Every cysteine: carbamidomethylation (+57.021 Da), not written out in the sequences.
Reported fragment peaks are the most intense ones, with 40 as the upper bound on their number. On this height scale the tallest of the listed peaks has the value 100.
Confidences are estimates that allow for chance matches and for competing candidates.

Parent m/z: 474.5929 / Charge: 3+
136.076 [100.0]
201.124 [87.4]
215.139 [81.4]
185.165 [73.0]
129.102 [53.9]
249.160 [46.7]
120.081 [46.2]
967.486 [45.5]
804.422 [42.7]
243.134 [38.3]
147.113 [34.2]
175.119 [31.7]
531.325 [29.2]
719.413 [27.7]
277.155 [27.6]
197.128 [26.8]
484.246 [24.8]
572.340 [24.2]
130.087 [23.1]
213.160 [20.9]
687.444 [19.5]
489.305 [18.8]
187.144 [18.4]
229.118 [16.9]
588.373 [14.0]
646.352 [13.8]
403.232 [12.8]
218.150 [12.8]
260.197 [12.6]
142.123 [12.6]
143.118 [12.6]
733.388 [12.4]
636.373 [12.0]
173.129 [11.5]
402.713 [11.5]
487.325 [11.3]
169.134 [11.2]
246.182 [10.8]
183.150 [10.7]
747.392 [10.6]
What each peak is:
- 175.12: y1 +R
- 403.23: y3 +VE
- 531.33: y4 +K
- 646.35: y5 +D
- 804.42: y7 +GT
- 402.71: y7++
- 967.49: y8 +Y
- 484.25: y8++
- 213.16: b2 +VL
- 185.17: a2
- 136.08: Imm-Y
Likeliest peptide: VLEIYGTDKVER (prob. 99%)
Chemical formula: C63H104N16O21 | Intensity explained: 35% | Backbone bonds with an ion: 7 of 11 | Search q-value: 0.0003 | Residues whose order the peaks leave open: V1-L2, E3-I4, G6-T7, V10-E11

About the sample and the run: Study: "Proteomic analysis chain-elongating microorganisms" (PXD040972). The sample: organism: Clostridium kluyveri-dominated enrichment culture; material: cell pellet; medium: mineral medium. Proteolytic enzyme: trypsin. Precursors were fragmented using HCD; instrument: Q Exactive.